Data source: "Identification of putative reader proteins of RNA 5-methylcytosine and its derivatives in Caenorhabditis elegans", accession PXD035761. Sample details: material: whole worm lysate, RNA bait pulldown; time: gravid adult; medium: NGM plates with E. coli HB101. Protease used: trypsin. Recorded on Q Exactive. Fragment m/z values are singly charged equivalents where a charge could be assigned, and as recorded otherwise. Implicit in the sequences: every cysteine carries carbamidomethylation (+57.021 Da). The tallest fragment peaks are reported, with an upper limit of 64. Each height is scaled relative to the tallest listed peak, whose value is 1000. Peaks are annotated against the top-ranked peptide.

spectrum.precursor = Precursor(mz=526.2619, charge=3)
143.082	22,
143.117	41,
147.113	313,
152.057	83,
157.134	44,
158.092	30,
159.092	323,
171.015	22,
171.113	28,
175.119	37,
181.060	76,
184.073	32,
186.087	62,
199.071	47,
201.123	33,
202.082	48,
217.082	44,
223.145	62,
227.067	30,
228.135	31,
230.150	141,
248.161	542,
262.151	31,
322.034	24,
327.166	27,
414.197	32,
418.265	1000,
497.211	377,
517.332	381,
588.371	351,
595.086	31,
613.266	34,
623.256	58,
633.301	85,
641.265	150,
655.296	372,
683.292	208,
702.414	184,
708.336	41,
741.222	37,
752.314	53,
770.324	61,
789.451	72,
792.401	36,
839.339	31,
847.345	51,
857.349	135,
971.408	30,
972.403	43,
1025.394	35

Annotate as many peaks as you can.
ion	m/z
y1	147.11
y2	248.16
y4	418.27
y5	517.33
y6	588.37
y7	702.41
y8	789.45
y2-H2O	230.15
y4-NH3++	201.12
b2-H2O	227.07
b4-H2O	497.21
b5-H2O	683.29
b6-H2O	770.32
b7-H2O	857.35
a2	217.08
AV-CO internal	143.12
NA-CO internal	158.09
AV internal	171.11
SN-H2O internal	184.07
NA internal	186.09
SN internal	202.08
AVG internal	228.14
imm. W	159.09

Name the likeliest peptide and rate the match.
EDNRWSSNAVGITK [99%]

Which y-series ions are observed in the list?
y1, y2, y4, y5, y6, y7 and y8.

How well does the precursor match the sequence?
Compared with the calculated m/z (526.2620), the error amounts to -0.2 ppm.

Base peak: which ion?
The signal at m/z 418.265 is annotated y4: the last 4 residues (GITK), charge 1+.